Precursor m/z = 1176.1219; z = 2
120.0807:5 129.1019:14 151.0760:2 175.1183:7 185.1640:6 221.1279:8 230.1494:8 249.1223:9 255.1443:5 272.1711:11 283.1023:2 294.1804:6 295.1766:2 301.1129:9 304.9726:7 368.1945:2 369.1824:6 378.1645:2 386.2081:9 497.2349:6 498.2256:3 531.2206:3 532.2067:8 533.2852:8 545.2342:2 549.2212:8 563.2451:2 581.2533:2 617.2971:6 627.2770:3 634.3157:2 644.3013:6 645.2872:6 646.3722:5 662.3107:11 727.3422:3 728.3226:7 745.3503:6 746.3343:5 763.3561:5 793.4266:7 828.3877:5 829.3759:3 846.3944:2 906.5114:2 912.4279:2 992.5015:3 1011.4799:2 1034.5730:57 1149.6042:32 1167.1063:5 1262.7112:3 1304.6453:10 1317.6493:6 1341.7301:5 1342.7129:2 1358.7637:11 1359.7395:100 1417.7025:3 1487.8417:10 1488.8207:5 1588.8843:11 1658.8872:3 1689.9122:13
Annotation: 175.1183: y1 +R | 272.1711: y2 +P | 386.2081: y3 +N | 533.2852: y4 +F | 646.3722: y5 +I | 793.4266: y6 +F | 906.5114: y7 +I | 1034.5730: y9 +GA | 1149.6042: y10 +N(deam) | 1262.7112: y11 +I | 1359.7395: y12 +P | 1487.8417: y13 +K | 1588.8843: y14 +T | 1689.9122: y15 +T | 249.1223: b2 +TF | 378.1645: b3 +E | 549.2212: b5 +GN | 662.3107: b6 +L | 763.3561: b7 +T | 992.5015: b9 +TK | 1317.6493: b12 +PIN(deam) | 255.1443: y2-NH3 | 369.1824: y3-NH3 | 1342.7129: y12-NH3 | 531.2206: b5-H2O | 532.2067: b5-NH3 | 644.3013: b6-H2O | 645.2872: b6-NH3 | 745.3503: b7-H2O | 746.3343: b7-NH3 | 846.3944: b8-H2O | 221.1279: a2 | 634.3157: a6 | 1167.1063: prec-H2O^2 | 230.1494: internal-TK | 283.1023: internal-EGN-H2O | 301.1129: internal-EGN | 120.0807: imm. F
Sequences that fit: {"TFEGNLTTKPIN(deam)GAIFIFNPR": "99%"}
Chemical formula: C109H167N27O31 | Theoretical neutral mass: 2350.2321 Da | Precursor error: -1.2 ppm | Share of listed intensity explained: 77% | Bond coverage: 17 of 20 | Taxon: Mus musculus | Precursor neutral mass: 2350.229 Da | Stretches of unproven order: T1-F2, G4-N5, G13-A14

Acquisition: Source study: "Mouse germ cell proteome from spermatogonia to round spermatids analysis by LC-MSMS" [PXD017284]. The sample comes from Mus musculus. Digestion enzyme: trypsin. Recorded with HCD fragmentation (instrument: Q Exactive HF).